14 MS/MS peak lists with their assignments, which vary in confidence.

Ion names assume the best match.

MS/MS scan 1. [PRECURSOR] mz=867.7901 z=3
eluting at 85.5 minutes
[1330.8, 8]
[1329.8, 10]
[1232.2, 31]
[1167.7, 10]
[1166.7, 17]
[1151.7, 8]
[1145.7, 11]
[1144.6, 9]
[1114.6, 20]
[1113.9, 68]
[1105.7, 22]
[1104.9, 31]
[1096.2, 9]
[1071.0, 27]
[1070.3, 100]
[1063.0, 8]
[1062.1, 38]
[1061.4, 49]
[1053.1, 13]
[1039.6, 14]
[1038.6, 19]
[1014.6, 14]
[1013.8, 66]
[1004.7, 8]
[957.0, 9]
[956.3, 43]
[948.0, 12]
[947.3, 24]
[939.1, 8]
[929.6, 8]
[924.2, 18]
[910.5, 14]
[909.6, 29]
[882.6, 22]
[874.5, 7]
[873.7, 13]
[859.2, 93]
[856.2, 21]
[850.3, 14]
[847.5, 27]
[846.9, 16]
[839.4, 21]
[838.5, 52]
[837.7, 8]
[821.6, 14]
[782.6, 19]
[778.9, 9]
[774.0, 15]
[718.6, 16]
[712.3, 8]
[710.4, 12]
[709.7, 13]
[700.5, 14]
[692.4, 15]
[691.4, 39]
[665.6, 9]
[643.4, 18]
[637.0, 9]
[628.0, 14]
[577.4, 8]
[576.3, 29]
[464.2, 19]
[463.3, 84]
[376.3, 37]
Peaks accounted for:
| m/z | ion |
|---|---|
| 376.3 | y1+ |
| 463.3 | y2+ |
| 576.3 | y3+ |
| 691.4 | y4+ |
| 838.5 | y5+ |
| 909.6 | y6+ |
| 1038.6 | y7+ |
| 1166.7 | y8+ |
| 1329.8 | y9+ |
| 665.6 | y9++ |
| 700.5 | b4+ |
| 929.6 | b6+ |
| 1144.6 | b8+ |
| 637.0 | b10++ |
| 718.6 | b11++ |
| 782.6 | b12++ |
| 846.9 | b13++ |
| 882.6 | b14++ |
| 956.3 | b15++ |
| 1013.8 | b16++ |
| 1070.3 | b17++ |
| 1113.9 | b18++ |
| 628.0 | b10-H2O++ |
| 1004.7 | b16-H2O++ |
| 464.2 | y2+ isotope |
| 577.4 | y3+ isotope |
| 692.4 | y4+ isotope |
| 839.4 | y5+ isotope |
| 910.5 | y6+ isotope |
| 1039.6 | y7+ isotope |
| 1167.7 | y8+ isotope |
| 1330.8 | y9+ isotope |
Ranking:
1. K(+229.16)QTIDNSQGAYQEAFDISK(+229.16), probability 95%

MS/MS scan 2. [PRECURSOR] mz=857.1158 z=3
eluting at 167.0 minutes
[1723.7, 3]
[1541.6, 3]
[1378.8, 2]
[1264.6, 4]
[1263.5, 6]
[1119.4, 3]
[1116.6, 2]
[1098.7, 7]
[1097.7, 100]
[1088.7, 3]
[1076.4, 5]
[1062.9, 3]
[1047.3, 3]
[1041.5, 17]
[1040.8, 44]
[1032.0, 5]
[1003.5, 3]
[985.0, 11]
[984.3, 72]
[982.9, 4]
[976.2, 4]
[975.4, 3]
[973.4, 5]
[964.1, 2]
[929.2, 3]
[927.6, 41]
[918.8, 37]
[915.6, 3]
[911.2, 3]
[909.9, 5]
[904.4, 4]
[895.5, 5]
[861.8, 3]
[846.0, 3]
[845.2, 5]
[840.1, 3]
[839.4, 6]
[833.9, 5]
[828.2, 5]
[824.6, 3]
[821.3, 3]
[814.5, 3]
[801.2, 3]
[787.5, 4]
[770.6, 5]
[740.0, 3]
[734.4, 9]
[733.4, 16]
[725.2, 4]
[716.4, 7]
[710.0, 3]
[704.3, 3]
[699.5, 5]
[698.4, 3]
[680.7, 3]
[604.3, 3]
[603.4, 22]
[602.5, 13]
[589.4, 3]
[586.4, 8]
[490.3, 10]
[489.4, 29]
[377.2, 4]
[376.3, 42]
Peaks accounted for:
| m/z | ion |
|---|---|
| 376.3 | y1+ |
| 716.4 | y5+ |
| 1076.4 | y8+ |
| 589.4 | y9++ |
| 845.2 | y13++ |
| 602.5 | y14+++ |
| 984.3 | y15++ |
| 603.4 | b5+ |
| 1263.5 | b10+ |
| 927.6 | b15++ |
| 1097.7 | b19++ |
| 698.4 | y5-H2O+ |
| 586.4 | b5-NH3+ |
| 918.8 | b15-H2O++ or b15-NH3++ |
| 377.2 | y1+ isotope |
| 604.3 | b5+ isotope |
| 1264.6 | b10+ isotope |
Ranking:
1. EMADRYDRLLETC(+57.02)SIALVGK(+229.16), probability 60%

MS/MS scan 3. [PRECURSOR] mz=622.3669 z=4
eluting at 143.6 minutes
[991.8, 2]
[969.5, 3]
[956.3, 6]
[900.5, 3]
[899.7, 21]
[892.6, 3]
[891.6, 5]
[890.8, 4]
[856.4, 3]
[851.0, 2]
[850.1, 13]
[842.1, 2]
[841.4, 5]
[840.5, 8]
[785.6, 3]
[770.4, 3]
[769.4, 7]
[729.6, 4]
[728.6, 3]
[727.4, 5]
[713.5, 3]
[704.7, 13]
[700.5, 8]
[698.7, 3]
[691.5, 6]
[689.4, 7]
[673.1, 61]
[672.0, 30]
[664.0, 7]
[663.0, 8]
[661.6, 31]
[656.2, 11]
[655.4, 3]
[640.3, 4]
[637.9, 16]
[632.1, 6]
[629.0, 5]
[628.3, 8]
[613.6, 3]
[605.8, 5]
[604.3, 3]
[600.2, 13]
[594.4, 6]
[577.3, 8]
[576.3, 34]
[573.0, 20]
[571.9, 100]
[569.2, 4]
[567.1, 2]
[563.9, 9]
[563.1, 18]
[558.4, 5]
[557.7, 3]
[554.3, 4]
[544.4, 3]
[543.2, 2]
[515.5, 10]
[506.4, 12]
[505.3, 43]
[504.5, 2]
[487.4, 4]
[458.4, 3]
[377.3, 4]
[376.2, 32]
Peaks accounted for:
| m/z | ion |
|---|---|
| 376.2 | y1+ |
| 505.3 | y2+ |
| 576.3 | y3+ |
| 689.4 | y4+ |
| 673.1 | y11++ |
| 600.2 | b3+ |
| 713.5 | b4+ |
| 515.5 | b7++ |
| 571.9 | b8++ |
| 628.3 | b9++ |
| 672.0 | b10++ |
| 700.5 | b11++ |
| 850.1 | b14++ |
| 899.7 | b15++ |
| 663.0 | b10-H2O++ |
| 377.3 | y1+ isotope |
| 506.4 | y2+ isotope |
| 577.3 | y3+ isotope |
Ranking:
1. K(+229.16)LELSDNIISGGLEVLAEK(+229.16), probability 75%
2. (+229.16)-KLELSDNIISGGLEVLAEK(+229.16), probability 25%

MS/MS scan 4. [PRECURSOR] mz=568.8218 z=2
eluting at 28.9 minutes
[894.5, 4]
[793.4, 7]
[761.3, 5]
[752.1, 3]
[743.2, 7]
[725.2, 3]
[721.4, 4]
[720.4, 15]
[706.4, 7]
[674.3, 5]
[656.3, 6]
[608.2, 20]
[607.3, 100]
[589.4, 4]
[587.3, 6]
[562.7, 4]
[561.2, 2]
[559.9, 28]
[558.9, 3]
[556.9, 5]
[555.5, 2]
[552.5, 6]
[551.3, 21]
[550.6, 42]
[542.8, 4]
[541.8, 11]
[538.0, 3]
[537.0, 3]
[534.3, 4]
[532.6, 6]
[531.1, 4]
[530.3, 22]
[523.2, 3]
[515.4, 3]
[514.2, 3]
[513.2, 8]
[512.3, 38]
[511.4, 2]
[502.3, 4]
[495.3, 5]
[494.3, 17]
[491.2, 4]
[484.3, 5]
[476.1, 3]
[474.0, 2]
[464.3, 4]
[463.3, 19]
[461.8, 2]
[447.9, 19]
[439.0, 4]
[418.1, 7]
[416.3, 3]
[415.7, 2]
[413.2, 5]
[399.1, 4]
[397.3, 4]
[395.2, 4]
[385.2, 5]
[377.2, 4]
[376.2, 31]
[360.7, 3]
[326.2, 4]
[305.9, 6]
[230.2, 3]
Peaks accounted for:
| m/z | ion |
|---|---|
| 376.2 | y1+ |
| 463.3 | y2+ |
| 607.3 | y4+ |
| 706.4 | y5+ |
| 793.4 | y6+ |
| 894.5 | y7+ |
| 447.9 | y7++ |
| 530.3 | b5+ |
| 587.3 | b6+ |
| 674.3 | b7+ |
| 761.3 | b8+ |
| 589.4 | y4-H2O+ |
| 326.2 | b3-H2O+ |
| 413.2 | b4-H2O+ |
| 512.3 | b5-H2O+ |
| 656.3 | b7-H2O+ |
| 743.2 | b8-H2O+ |
| 502.3 | a5+ |
| 559.9 | precursor-H2O++ |
| 377.2 | y1+ isotope |
| 464.3 | y2+ isotope |
| 513.2 | b5-H2O+ isotope |
| 531.1 | b5+ isotope |
| 608.2 | y4+ isotope |
Ranking:
1. EITSVGSSK(+229.16), probability 99%

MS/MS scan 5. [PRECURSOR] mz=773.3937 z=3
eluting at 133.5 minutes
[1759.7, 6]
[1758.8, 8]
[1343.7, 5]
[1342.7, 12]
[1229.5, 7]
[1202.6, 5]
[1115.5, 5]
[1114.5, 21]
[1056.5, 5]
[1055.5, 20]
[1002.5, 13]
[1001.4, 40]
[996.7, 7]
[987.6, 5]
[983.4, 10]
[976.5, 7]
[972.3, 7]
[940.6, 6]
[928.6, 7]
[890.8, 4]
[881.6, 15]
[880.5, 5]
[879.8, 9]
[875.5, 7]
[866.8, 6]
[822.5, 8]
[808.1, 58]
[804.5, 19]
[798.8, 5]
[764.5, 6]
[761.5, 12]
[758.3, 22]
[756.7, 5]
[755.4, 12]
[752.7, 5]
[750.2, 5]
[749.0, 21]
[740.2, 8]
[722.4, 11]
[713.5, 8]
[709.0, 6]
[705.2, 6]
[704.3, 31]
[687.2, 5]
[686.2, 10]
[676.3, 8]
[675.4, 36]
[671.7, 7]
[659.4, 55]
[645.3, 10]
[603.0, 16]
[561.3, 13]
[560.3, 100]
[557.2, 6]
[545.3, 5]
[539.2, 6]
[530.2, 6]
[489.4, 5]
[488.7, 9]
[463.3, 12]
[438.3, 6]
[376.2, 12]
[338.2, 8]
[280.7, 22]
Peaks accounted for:
| m/z | ion |
|---|---|
| 376.2 | y1+ |
| 463.3 | y2+ |
| 560.3 | y3+ |
| 280.7 | y3++ |
| 675.4 | y4+ |
| 338.2 | y4++ |
| 804.5 | y5+ |
| 875.5 | y6+ |
| 438.3 | y6++ |
| 976.5 | y7+ |
| 488.7 | y7++ |
| 545.3 | y8++ |
| 603.0 | y9++ |
| 659.4 | y10++ |
| 709.0 | y11++ |
| 808.1 | y13++ |
| 881.6 | y14++ |
| 996.7 | y16++ |
| 557.2 | b4+ |
| 704.3 | b5+ |
| 1001.4 | b8+ |
| 1114.5 | b9+ |
| 1229.5 | b10+ |
| 1342.7 | b11+ |
| 722.4 | b12++ |
| 758.3 | b13++ |
| 822.5 | b14++ |
| 1758.8 | b15+ |
| 879.8 | b15++ |
| 928.6 | b16++ |
| 987.6 | y16-H2O++ |
| 539.2 | b4-H2O+ |
| 686.2 | b5-H2O+ |
| 983.4 | b8-H2O+ |
| 713.5 | b12-H2O++ |
| 749.0 | b13-H2O++ |
| 561.3 | y3+ isotope |
| 676.3 | y4+ isotope |
| 687.2 | b5-H2O+ isotope |
| 705.2 | b5+ isotope |
| 1002.5 | b8+ isotope |
| 1115.5 | b9+ isotope |
| 1343.7 | b11+ isotope |
| 1759.7 | b15+ isotope |
Ranking:
1. YYTEFPTVLDITAEDPSK(+229.16), probability 99%

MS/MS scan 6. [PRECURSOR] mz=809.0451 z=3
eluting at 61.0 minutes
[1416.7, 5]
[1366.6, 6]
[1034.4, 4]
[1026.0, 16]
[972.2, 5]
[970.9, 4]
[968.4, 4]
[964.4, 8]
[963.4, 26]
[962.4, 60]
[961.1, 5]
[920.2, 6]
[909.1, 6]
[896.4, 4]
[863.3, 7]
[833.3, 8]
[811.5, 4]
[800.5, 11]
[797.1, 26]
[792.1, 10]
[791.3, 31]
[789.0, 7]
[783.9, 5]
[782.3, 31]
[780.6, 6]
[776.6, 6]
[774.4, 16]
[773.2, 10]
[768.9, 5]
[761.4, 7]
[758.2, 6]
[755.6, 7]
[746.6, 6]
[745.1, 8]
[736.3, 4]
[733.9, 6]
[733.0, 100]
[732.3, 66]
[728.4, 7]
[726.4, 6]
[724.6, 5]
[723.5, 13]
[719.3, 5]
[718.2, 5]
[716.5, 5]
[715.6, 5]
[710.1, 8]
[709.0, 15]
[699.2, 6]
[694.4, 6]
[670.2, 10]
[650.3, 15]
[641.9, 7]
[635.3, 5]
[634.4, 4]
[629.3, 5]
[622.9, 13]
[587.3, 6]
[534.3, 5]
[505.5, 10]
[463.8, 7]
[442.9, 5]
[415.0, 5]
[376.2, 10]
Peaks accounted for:
| m/z | ion |
|---|---|
| 376.2 | y1+ |
| 634.4 | y3+ |
| 863.3 | y6+ |
| 635.3 | y10++ |
| 1366.6 | y11+ |
| 732.3 | y12++ |
| 797.1 | y13++ |
| 1034.4 | y17++ |
| 587.3 | b3+ |
| 718.2 | b4+ |
| 833.3 | b5+ |
| 962.4 | b6+ |
| 782.3 | b12++ |
| 896.4 | b15++ |
| 961.1 | b16++ |
| 723.5 | y12-H2O++ |
| 505.5 | y2+ or y7++ |
| 773.2 | b12-H2O++ or b12-NH3++ |
| 963.4 | b6+ isotope |
Ranking:
1. K(+229.16)NDMDEPPSGDFGGDEEK(+229.16), probability 95%

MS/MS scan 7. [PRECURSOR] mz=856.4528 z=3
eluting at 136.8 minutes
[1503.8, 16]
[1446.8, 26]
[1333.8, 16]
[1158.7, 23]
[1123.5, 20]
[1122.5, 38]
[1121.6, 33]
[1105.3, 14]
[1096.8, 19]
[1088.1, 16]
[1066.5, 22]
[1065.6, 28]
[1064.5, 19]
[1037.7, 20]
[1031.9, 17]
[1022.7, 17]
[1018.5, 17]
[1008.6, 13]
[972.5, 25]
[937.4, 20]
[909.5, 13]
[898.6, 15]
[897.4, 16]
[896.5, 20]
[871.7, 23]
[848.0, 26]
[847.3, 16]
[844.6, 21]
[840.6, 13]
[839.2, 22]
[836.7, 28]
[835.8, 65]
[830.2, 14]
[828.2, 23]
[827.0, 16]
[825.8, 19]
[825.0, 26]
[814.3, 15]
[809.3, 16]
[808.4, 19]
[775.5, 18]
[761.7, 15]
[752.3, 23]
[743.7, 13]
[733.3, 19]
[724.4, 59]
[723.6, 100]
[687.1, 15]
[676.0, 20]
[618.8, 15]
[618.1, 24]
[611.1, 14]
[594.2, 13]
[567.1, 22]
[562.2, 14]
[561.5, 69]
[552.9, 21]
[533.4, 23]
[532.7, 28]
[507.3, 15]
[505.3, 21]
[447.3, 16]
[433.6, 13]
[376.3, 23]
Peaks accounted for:
| m/z | ion |
|---|---|
| 376.3 | y1+ |
| 733.3 | y4+ |
| 896.5 | y5+ |
| 1064.5 | y7+ |
| 1121.6 | y8+ |
| 561.5 | y8++ |
| 618.1 | y9++ |
| 1018.5 | b7+ |
| 1333.8 | b10+ |
| 1446.8 | b11+ |
| 723.6 | b11++ |
| 1503.8 | b12+ |
| 752.3 | b12++ |
| 775.5 | b5+ or y12++ |
Ranking:
1. (+229.16)-FGLLDQDLSN(+0.98)IGPAYDNQK(+229.16), probability 80%

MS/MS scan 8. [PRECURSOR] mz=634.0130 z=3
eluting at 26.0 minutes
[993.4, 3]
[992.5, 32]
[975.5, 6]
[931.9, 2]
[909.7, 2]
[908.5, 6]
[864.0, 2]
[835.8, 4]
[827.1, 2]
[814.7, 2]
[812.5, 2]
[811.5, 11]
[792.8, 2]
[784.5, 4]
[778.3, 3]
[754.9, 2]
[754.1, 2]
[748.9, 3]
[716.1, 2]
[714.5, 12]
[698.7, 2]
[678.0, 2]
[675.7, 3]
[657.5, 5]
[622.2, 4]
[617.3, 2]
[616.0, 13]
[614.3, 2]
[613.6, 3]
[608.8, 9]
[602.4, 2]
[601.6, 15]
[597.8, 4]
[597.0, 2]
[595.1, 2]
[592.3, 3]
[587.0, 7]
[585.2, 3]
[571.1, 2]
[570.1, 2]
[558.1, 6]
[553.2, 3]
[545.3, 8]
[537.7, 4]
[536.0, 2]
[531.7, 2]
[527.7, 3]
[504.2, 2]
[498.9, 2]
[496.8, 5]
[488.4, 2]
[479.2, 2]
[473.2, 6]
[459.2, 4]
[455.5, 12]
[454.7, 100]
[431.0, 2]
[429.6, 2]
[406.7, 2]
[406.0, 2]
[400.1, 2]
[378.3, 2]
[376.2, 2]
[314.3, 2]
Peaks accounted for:
| m/z | ion |
|---|---|
| 657.5 | y4+ |
| 811.5 | y6+ |
| 908.5 | y7+ |
| 454.7 | y7++ |
| 608.8 | y10++ |
| 992.5 | b10+ |
| 496.8 | b10++ |
| 545.3 | b11++ |
| 812.5 | y6+ isotope |
| 909.7 | y7+ isotope |
| 993.4 | b10+ isotope |
Ranking:
1. TQSRPGGPPNPPGPSPK(+229.16), probability 99%

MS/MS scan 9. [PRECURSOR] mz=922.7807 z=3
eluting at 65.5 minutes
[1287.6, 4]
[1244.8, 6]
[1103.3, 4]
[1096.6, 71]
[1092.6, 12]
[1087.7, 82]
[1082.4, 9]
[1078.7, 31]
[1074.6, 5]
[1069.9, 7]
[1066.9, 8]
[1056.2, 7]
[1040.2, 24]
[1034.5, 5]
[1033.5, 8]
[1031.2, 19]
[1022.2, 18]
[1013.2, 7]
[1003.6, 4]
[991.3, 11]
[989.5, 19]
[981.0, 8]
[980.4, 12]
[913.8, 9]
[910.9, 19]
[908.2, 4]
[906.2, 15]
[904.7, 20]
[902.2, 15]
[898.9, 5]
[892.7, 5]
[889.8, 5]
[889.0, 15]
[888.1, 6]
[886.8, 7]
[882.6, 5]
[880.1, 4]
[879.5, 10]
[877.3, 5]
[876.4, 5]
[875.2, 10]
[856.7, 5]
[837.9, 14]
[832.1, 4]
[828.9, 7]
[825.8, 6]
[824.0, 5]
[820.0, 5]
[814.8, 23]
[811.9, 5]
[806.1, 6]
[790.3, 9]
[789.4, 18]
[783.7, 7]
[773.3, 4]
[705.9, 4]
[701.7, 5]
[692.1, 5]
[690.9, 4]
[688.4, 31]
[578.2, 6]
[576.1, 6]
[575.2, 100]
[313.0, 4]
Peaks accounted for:
| m/z | ion |
|---|---|
| 575.2 | y5+ |
| 688.4 | y6+ |
| 789.4 | y7+ |
| 991.3 | y9+ |
| 1092.6 | y10+ |
| 1033.5 | y20++ |
| 773.3 | b13++ |
| 837.9 | b14++ |
| 989.5 | b17++ |
| 1040.2 | b18++ |
| 1096.6 | b19++ |
| 1074.6 | y10-H2O+ |
| 980.4 | b17-H2O++ |
| 1031.2 | b18-H2O++ |
| 1087.7 | b19-H2O++ |
| 576.1 | y5+ isotope |
| 790.3 | y7+ isotope |
Ranking:
1. IK(+229.16)DDGPSQSESATETAMTLPSESR, probability 90%

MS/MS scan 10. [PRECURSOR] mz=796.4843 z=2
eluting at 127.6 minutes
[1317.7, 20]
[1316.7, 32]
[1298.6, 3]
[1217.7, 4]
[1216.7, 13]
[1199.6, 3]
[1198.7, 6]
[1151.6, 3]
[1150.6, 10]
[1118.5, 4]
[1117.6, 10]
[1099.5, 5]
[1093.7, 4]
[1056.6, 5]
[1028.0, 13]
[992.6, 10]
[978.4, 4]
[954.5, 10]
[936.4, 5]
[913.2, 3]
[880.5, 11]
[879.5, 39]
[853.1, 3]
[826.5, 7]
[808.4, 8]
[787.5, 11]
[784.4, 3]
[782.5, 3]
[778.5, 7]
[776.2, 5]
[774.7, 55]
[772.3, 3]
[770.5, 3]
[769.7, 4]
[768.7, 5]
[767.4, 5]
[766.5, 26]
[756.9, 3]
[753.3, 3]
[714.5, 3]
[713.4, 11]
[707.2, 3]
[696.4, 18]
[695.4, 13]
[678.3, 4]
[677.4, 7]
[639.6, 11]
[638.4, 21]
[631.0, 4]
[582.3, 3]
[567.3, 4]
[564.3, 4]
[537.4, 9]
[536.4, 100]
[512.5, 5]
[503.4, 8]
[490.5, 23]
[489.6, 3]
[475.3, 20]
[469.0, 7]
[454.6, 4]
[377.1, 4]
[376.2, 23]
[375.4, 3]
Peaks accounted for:
| m/z | ion |
|---|---|
| 376.2 | y1+ |
| 475.3 | y2+ |
| 638.4 | y3+ |
| 766.5 | y4+ |
| 879.5 | y5+ |
| 992.6 | y6+ |
| 1093.7 | y7+ |
| 1150.6 | y8+ |
| 713.4 | b7+ |
| 826.5 | b8+ |
| 954.5 | b9+ |
| 1117.6 | b10+ |
| 1216.7 | b11+ |
| 582.3 | b6-H2O+ |
| 695.4 | b7-H2O+ |
| 808.4 | b8-H2O+ |
| 1099.5 | b10-H2O+ |
| 1198.7 | b11-H2O+ |
| 696.4 | y10++ or b7-NH3+ |
| 787.5 | precursor-H2O++ |
| 377.1 | y1+ isotope |
| 639.6 | y3+ isotope |
| 714.5 | b7+ isotope |
| 767.4 | y4+ isotope |
| 880.5 | y5+ isotope |
| 1118.5 | b10+ isotope |
| 1151.6 | y8+ isotope |
| 1217.7 | b11+ isotope |
Ranking:
1. SLLQGTILQYVK(+229.16), probability 99%

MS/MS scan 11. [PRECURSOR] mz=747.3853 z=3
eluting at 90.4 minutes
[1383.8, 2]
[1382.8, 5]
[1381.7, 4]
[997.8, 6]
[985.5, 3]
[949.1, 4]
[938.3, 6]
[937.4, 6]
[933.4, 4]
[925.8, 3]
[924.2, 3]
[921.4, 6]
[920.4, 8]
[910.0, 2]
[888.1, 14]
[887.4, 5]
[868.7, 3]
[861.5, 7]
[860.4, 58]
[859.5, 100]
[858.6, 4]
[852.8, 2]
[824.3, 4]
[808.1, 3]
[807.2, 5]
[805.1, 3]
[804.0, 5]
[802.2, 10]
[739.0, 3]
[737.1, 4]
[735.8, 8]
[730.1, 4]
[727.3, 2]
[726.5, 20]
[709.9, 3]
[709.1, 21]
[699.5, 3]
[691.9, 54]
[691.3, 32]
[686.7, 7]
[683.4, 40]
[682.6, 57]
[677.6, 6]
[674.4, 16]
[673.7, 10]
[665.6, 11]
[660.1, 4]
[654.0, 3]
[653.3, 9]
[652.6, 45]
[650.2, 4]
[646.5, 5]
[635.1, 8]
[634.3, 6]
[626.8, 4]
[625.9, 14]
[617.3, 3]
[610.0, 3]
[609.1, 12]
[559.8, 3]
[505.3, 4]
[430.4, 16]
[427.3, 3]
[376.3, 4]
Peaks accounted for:
| m/z | ion |
|---|---|
| 376.3 | y1+ |
| 505.3 | y2+ |
| 634.3 | y3+ |
| 859.5 | y5+ |
| 430.4 | y5++ |
| 609.1 | y6++ |
| 652.6 | y7++ |
| 709.1 | y8++ |
| 802.2 | y9++ |
| 887.4 | y11++ |
| 997.8 | y13++ |
| 665.6 | y13+++ |
| 824.3 | b7+ |
| 937.4 | b8+ |
| 1381.7 | b10+ |
| 691.3 | b10++ |
| 804.0 | b12++ |
| 617.3 | y3-NH3+ |
| 682.6 | b10-H2O++ |
| 860.4 | y5+ isotope |
Ranking:
1. DMGYGNWISK(+229.16)PQEEK(+229.16), probability 99%

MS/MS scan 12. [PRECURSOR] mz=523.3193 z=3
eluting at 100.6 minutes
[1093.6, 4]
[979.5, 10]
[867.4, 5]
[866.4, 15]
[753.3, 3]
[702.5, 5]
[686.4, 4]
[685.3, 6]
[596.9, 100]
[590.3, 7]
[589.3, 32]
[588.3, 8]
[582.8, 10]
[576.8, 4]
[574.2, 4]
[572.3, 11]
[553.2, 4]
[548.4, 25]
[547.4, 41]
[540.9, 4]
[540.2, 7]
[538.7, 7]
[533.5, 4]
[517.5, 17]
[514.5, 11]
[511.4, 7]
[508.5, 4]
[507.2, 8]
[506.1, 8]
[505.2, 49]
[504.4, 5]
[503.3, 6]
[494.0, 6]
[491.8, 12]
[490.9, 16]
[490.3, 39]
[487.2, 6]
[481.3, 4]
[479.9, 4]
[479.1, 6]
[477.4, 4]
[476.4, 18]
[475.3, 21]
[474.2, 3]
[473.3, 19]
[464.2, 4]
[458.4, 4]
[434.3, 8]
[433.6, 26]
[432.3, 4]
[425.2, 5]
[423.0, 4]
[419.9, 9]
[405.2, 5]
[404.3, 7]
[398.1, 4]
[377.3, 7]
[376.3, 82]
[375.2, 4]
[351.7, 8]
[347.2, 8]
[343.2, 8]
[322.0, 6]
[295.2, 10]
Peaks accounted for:
| m/z | ion |
|---|---|
| 376.3 | y1+ |
| 475.3 | y2+ |
| 589.3 | y3+ |
| 295.2 | y3++ |
| 702.5 | y4+ |
| 351.7 | y4++ |
| 753.3 | b6+ |
| 866.4 | b7+ |
| 433.6 | b7++ |
| 979.5 | b8+ |
| 490.3 | b8++ |
| 1093.6 | b9+ |
| 547.4 | b9++ |
| 596.9 | b10++ |
| 572.3 | y3-NH3+ |
| 347.2 | b3-NH3+ |
| 517.5 | precursor-H2O+++ |
| 590.3 | y3+ isotope |
| 867.4 | b7+ isotope |
Ranking:
1. LLHLM(+15.99)EILNVK(+229.16), probability 99%

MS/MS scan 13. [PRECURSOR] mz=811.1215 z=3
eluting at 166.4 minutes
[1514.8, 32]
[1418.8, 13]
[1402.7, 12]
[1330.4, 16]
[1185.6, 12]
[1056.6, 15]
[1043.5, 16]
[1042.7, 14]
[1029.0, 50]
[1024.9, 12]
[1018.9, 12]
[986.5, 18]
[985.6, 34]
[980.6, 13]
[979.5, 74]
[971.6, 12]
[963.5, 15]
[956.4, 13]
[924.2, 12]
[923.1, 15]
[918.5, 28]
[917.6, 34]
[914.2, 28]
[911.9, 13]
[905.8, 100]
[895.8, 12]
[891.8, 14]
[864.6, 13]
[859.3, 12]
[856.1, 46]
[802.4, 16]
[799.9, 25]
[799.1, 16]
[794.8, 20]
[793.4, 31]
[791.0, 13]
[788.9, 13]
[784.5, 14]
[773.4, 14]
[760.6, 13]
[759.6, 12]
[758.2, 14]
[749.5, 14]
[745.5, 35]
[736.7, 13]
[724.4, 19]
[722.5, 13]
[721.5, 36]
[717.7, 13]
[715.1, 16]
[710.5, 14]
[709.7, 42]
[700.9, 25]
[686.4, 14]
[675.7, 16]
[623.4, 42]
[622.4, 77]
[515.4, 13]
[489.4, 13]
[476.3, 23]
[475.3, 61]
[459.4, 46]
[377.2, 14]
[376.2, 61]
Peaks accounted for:
| m/z | ion |
|---|---|
| 376.2 | y1+ |
| 475.3 | y2+ |
| 622.4 | y3+ |
| 721.5 | y4+ |
| 917.6 | y6+ |
| 459.4 | y6++ |
| 759.6 | y12++ |
| 985.6 | b10+ |
| 1056.6 | b11+ |
| 1185.6 | b12+ |
| 1514.8 | b15+ |
| 758.2 | b15++ |
| 856.1 | b17++ |
| 905.8 | b18++ |
| 979.5 | b19++ |
| 1029.0 | b20++ |
| 715.1 | y11-H2O++ |
| 971.6 | y16-H2O++ |
| 773.4 | a8+ |
| 377.2 | y1+ isotope |
| 476.3 | y2+ isotope |
| 623.4 | y3+ isotope |
| 722.5 | y4+ isotope |
| 986.5 | b10+ isotope |
Ranking:
1. ALEGTLSELAAETDLPVVFVK(+229.16), probability 99%

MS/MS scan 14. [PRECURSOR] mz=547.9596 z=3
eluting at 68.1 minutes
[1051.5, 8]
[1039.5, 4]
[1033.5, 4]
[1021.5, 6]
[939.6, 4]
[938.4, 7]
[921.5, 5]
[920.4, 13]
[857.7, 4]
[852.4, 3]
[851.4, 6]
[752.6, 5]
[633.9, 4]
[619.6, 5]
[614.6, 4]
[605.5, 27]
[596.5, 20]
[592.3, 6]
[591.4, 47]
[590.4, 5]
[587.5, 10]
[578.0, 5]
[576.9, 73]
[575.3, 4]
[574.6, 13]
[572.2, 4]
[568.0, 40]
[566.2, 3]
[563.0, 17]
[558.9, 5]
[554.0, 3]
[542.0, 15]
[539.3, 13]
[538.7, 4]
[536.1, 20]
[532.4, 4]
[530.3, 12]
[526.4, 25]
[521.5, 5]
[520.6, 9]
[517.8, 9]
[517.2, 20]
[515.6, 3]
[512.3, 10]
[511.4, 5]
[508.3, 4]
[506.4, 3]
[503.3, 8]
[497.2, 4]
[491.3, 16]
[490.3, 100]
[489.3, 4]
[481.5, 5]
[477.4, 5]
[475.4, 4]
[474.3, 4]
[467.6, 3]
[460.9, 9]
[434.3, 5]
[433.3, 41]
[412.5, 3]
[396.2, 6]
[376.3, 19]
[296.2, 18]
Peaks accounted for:
| m/z | ion |
|---|---|
| 376.3 | y1+ |
| 433.3 | y2+ |
| 490.3 | y3+ |
| 591.4 | y4+ |
| 296.2 | y4++ |
| 396.2 | y6++ |
| 481.5 | y8++ |
| 851.4 | b8+ |
| 938.4 | b9+ |
| 1051.5 | b10+ |
| 526.4 | b10++ |
| 576.9 | b11++ |
| 605.5 | b12++ |
| 633.9 | b13++ |
| 920.4 | b9-H2O+ |
| 1033.5 | b10-H2O+ |
| 517.2 | b10-H2O++ |
| 568.0 | b11-H2O++ |
| 596.5 | b12-H2O++ |
| 460.9 | b9-H2O++ or y12-H2O+++ |
| 542.0 | precursor-H2O+++ |
| 434.3 | y2+ isotope |
| 491.3 | y3+ isotope |
| 592.3 | y4+ isotope |
| 852.4 | b8+ isotope |
| 921.5 | b9-H2O+ isotope |
| 939.6 | b9+ isotope |
Ranking:
1. EDHEGLGISITGGK(+229.16), probability 99%

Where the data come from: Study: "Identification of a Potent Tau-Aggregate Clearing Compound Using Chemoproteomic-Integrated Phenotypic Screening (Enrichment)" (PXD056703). The sample material stems from Homo sapiens. Sample conditions: strain: SH-SY5Y; material: cell lysate; extract: streptavidin enrichment of probe-labelled proteins. The proteins were cleaved with trypsin. Instrument: Orbitrap Fusion Lumos, CID. Fragment tolerance: 0.5 m/z.